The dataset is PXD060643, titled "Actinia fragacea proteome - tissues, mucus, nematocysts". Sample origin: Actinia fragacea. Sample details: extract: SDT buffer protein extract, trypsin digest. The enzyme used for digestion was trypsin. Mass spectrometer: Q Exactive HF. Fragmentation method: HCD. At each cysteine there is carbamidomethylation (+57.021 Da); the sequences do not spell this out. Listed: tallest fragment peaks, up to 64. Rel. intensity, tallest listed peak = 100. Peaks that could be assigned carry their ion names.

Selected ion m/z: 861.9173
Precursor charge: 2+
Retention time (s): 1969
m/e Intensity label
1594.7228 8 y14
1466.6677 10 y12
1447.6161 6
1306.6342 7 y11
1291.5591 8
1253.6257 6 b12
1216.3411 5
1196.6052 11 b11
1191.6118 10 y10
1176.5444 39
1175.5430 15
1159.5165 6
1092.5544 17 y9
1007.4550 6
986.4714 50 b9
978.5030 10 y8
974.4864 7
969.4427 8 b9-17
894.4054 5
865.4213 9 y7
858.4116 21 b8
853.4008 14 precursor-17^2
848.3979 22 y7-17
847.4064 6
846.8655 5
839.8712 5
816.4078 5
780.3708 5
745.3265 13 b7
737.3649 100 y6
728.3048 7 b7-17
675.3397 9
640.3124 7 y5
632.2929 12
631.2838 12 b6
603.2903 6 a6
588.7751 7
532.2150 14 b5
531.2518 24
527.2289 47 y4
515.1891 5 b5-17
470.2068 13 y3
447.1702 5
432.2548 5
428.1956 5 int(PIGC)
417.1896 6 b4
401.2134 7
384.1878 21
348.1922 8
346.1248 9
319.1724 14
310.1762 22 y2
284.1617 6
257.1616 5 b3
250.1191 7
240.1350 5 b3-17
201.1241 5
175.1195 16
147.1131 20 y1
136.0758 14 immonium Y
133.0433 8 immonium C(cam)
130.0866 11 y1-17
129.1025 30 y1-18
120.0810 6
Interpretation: KGACDVNIQPIGCYK (prob. 99%)
Formula: C73H119N21O23S2
Share of listed intensity explained: 66%
Backbone bonds with an ion: 13 of 14
From protein: Uncharacterized protein LOC116288607 (LOC116288607, A0A6P8HF99)
Position in protein: 282-296
Neutral mass: 1721.820 Da
Peptide ends: one end was not made by the enzyme